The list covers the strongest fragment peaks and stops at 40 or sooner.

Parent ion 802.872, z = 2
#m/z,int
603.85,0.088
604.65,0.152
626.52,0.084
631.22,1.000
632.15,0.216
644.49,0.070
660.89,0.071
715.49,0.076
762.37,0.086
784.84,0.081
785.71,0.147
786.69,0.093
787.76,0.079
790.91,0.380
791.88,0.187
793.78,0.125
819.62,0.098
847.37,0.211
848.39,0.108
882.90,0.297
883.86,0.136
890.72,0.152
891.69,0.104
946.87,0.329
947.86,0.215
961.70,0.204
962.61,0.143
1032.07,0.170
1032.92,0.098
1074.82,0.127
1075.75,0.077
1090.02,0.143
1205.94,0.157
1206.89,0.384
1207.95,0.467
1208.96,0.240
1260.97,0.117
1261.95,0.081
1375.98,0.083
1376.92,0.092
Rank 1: TQDWLAAYW[Dioxidation]SGFK
Confidence: 85%
Other possibilities: other, probability 15%
PTMs: dioxidation on W9
Formula: C76H101N17O22
Cleavages seen: 6 of 12
Residues the ladder does not order: T1-Q2, Y8-K13
Labelled peaks:
* 819.62 = y6
* 890.72 = y7 +A
* 961.70 = y8 +A
* 1074.82 = y9 +L
* 1260.97 = y10 +W
* 631.22 = y10++
* 1375.98 = y11 +D
* 644.49 = b5
* 715.49 = b6 +A
* 626.52 = b5-H2O
* 891.69 = y7 iso1
* 962.61 = y8 iso1
* 1075.75 = y9 iso1
* 1261.95 = y10 iso1

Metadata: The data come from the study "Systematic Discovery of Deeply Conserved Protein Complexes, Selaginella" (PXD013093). Organism(s): Selaginella moellendorffii. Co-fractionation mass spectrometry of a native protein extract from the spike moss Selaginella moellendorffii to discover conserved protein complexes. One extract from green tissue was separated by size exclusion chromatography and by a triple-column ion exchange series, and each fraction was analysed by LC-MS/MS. Experimental condition: run type: fraction series; material: green tissue; extract: native protein extract, size exclusion chromatography; fraction: SEC fraction 04. Cleavage enzyme: trypsin. The measurements were made on Orbitrap Fusion Lumos. Expect fragment mass errors of up to 0.5 m/z.